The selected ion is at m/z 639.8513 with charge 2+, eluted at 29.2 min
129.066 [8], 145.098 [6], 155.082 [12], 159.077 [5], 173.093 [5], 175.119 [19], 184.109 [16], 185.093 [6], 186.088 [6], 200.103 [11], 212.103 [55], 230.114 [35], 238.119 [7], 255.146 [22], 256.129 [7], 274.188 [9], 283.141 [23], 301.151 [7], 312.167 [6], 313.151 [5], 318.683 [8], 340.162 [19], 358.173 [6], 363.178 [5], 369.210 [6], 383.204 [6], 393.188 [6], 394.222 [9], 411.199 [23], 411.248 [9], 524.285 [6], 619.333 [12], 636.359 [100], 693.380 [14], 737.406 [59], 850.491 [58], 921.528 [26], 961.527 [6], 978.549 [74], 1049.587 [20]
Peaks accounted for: 175.119 (y1 +R); 274.188 (y2 +V); 411.248 (y3 +H); 636.359 (y5 +PQ); 737.406 (y6 +T); 369.210 (y6(2+)); 850.491 (y7 +L); 921.528 (y8 +A); 978.549 (y9 +G); 1049.587 (y10 +A); 129.066 (b2 +AG); 230.114 (b3 +T); 301.151 (b4 +A); 358.173 (b5 +G); 394.222 (y3-NH3); 619.333 (y5-NH3); 961.527 (y9-NH3); 212.103 (b3-H2O); 283.141 (b4-H2O); 340.162 (b5-H2O); 411.199 (b6-H2O); 524.285 (b7-H2O); 145.098 (int(TA-CO)); 155.082 (int(TA-H2O)); 159.077 (int(GT)); 173.093 (int(TA)); 200.103 (int(AGA)); 363.178 (int(PQH))
Suggested sequence: AGTAGALTPQHVR - 99%
Formula: C54H91N19O17; Precursor mass error: +3.1 ppm; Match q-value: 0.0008; Taxon: Homo sapiens; Measured neutral mass: 1277.688 Da

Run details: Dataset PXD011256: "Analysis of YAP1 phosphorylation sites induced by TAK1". Sample source (organism): Homo sapiens. Experimental condition: strain: HEK293T; material: cells; genotype: Flag-YAP with HA-TAK1 kinase-dead overexpression; extract: anti-Flag immunoprecipitate (YAP). The digesting enzyme was trypsin. Which instrument and fragmentation? LTQ Orbitrap Elite and HCD.